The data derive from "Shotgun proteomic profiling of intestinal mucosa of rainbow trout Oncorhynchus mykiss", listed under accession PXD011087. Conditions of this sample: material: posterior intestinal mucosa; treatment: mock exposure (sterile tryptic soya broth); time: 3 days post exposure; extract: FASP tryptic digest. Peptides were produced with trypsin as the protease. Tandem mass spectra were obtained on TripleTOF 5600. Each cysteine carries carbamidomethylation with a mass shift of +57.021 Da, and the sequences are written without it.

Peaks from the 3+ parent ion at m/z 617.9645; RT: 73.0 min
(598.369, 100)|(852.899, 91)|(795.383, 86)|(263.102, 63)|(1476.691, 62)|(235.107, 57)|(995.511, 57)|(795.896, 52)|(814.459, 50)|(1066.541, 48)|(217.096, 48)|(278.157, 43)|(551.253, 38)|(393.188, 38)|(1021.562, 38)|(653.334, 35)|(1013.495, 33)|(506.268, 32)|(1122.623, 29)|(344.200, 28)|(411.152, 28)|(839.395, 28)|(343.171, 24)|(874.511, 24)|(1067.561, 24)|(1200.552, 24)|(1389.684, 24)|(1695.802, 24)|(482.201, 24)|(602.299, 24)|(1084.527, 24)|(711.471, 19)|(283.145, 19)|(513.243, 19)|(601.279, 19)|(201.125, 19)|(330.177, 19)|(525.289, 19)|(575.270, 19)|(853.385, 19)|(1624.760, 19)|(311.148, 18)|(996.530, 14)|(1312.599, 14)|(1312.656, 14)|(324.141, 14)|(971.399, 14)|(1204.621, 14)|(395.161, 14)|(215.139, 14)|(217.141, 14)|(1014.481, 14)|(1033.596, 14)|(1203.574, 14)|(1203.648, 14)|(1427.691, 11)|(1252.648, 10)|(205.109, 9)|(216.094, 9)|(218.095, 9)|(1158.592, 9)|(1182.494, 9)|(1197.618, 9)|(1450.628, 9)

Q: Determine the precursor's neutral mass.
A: It comes to 1850.872 Da, via (m/z − 1.00728) × 3.

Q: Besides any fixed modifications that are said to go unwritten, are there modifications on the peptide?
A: None to report.

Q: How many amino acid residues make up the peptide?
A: 16 residues in total.

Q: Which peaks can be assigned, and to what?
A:
y2+ +MK	278.157
y4+ +ID	506.268
y5+ +F	653.334
y8+ +GVW	995.511
y9+ +A	1066.541
y10++ +H	602.299
y12+ +GE	1389.684
y13+ +S	1476.691
y14++ +L	795.383
y15++ +D	852.899
b2+ +FD	263.102
b15++	853.385
a2+	235.107

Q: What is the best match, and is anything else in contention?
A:
1. FDLSGEHAGVWFIDMK	0.99

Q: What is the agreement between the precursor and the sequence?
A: Theoretical m/z 617.9627; mass error +3.0 ppm.

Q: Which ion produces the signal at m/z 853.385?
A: At m/z 853.385 the ion is b15++, which denotes the first 15 residues (FDLSGEHAGVWFIDM), charge 2+.

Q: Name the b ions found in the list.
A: b2 and b15.

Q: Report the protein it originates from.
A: Hydroxysteroid dehydrogenase-like protein 2 (hsdl2, A0A8K9WQH6), residues 354 to 369.